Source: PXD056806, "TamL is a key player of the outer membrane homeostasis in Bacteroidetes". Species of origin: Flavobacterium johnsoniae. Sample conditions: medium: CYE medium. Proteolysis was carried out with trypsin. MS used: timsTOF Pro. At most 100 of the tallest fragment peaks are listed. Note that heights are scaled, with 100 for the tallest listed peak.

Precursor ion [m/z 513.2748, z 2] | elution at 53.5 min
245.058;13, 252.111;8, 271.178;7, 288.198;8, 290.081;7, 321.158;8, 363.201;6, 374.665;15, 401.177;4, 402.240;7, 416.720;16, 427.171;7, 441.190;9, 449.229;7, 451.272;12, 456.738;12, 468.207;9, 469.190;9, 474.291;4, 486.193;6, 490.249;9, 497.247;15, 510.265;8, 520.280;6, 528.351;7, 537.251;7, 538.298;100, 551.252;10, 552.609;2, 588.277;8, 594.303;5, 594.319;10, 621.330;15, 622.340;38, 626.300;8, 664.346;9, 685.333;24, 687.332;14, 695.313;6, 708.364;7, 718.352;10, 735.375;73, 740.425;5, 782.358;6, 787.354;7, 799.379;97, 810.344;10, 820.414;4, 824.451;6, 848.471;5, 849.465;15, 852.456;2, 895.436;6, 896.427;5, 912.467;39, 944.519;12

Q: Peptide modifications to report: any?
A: Yes, list oxidation on M4.

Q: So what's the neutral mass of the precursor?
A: With 1.00728 as the proton mass, (m/z − 1.00728) × 2 = 1024.535 Da.

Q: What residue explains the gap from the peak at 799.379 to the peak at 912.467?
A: Gap 113.088: leucine or isoleucine (L/I), residue mass 113.084.

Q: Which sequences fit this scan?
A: LLNM[Oxidation]SYLR, probability 0.99

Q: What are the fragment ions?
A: {"288.198": "y2", "451.272": "y3", "538.298": "y4", "685.333": "y5", "799.379": "y6", "912.467": "y7", "456.738": "y7++", "271.178": "y2-NH3", "520.280": "y4-H2O", "782.358": "y6-NH3", "848.471": "y7-CH4SO", "895.436": "y7-NH3"}

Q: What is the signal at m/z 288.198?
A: It is y2 at m/z 288.198: the last 2 residues (LR), charge 1+.